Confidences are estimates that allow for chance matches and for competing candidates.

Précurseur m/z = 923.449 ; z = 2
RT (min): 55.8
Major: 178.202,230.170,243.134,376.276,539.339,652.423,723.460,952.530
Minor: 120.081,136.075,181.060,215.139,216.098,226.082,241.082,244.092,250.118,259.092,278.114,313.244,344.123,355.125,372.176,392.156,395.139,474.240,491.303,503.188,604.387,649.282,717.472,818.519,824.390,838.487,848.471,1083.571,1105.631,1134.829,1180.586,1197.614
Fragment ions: 376.276 y1; 539.339 y2; 652.423 y3; 723.460 y4; 838.487 y5; 952.530 y6; 1083.571 y7; 1197.614 y8; 243.134 b2; 372.176 b3; 649.282 b5; 1180.586 y8-NH3; 215.139 a2; 216.098 EN-CO internal; 226.082 EN-H2O internal; 241.082 EE-H2O internal; 244.092 EN internal; 250.118 NY-CO internal; 259.092 EE internal; 278.114 NY internal; 392.156 NYN internal; 136.075 imm(Y); 230.170 cleaved tag
Top candidate: LEENYNMNDALYK(tmt) 99%
Mods: a TMT 6/10/11-plex tag on K13; Calculated mass: 1844.8818 Da; Intensity explained: 69%; Bond coverage: 10 of 12

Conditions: The specimen is from Mus musculus. Experimental condition: run type: fraction series; material: liver; genotype: Hlcs floxed; time: 24 h fasted; tmt mix: eGFP-injected control and iCre-injected Hlcs liver knockout; fraction: 22. Digestion protease: trypsin. MS instrument: Orbitrap Fusion Lumos | fragmentation: HCD.